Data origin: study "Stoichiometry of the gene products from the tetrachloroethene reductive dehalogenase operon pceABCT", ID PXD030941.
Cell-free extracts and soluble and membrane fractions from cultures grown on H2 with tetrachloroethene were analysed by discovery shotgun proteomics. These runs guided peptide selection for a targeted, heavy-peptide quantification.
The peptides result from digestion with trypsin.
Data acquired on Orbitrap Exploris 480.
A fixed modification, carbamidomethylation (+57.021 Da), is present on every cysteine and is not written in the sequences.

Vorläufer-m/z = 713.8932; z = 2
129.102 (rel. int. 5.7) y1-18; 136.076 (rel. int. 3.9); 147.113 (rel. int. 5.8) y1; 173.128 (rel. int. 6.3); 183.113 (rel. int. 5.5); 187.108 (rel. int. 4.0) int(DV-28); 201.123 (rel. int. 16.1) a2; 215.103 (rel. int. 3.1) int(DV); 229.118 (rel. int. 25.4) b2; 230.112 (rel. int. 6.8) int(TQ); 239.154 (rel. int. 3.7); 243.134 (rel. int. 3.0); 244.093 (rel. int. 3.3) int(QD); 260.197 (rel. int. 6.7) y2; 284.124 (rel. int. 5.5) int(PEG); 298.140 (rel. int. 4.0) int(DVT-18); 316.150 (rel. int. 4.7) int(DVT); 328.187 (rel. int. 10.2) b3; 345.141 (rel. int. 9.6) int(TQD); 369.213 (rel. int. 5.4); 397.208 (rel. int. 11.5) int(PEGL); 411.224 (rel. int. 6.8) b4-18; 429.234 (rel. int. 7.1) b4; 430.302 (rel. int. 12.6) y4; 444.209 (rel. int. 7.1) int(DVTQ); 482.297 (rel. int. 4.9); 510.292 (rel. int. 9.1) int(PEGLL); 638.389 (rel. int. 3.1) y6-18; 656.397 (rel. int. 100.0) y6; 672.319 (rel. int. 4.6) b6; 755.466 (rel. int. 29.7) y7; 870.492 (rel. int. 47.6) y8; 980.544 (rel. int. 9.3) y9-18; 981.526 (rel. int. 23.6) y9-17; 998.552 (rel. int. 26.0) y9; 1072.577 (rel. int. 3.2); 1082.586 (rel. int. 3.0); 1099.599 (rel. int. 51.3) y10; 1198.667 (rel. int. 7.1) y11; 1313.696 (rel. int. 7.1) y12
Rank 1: LDVTQDVPEGLLK
How sure: 99%
PTMs: none
Theoretical neutral mass: 1425.7715 Da
Bonds covered: 10 of 12
Order taken from the database: P8-E9, G10-L11